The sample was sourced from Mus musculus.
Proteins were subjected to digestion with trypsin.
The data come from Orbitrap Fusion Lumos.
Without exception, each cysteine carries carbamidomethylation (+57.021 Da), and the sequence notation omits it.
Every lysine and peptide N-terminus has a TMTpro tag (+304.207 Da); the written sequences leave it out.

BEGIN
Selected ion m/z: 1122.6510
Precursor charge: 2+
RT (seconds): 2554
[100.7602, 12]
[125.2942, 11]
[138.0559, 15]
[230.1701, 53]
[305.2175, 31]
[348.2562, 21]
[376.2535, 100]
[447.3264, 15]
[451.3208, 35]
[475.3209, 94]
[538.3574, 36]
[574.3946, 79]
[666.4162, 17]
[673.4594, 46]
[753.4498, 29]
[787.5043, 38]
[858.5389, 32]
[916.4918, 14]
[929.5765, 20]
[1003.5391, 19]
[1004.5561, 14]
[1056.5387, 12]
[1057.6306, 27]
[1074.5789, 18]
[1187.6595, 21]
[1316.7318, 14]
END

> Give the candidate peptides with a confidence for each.
AVVVNAAQLASYSQSK
Match confidence: 99%

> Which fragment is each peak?
* 305.22 = intact tag
* 348.26 = a1
* 376.25 = b1
* 447.33 = a2
* 451.32 = y1
* 475.32 = b2
* 538.36 = y2
* 574.39 = b3
* 666.42 = y3
* 673.46 = b4
* 753.45 = y4
* 787.50 = b5
* 858.54 = b6
* 929.58 = b7
* 1003.54 = y6
* 1057.63 = b8
* 1074.58 = y7
* 1187.66 = y8